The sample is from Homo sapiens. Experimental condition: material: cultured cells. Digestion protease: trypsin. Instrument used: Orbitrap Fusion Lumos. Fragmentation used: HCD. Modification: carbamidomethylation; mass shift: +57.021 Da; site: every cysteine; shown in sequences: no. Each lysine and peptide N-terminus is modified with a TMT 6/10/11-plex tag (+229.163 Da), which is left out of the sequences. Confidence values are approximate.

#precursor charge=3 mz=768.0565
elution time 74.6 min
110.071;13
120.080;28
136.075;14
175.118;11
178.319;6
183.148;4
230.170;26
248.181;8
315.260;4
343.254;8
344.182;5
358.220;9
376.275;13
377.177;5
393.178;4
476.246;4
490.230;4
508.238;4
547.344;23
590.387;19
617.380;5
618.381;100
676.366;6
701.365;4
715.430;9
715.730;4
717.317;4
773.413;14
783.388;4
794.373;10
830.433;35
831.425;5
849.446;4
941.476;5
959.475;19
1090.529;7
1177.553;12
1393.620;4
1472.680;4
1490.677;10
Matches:
- IFGAPPPSESMEGPSLVRDS (very strong, 99%)
Formula: C98[13C]4H161N24[15N]O33S
Mass error: -1.6 ppm
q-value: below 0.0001
Protein: Activator of basal transcription 1 (ABT1, Q9ULW3)
Location: 253-272
Precursor neutral mass: 2301.148 Da
Stretches of unproven order: F2-G3, S8-E9, S15-L16, R18-S20
Peak annotations: 120.080 [imm F], 230.170 [whole tag], 315.260 [a1], 343.254 [b1], 377.177 [y3], 476.246 [y4], 508.238 [int PPPSE], 547.344 [b3], 590.387 [a4], 618.381 [b4], 676.366 [y6], 715.430 [b5], 773.413 [y7], 794.373 [y15(2+)], 830.433 [y8], 941.476 [y9-H2O], 959.475 [y9], 1090.529 [y10], 1177.553 [y11], 1393.620 [y13], 1472.680 [y14-H2O], 1490.677 [y14]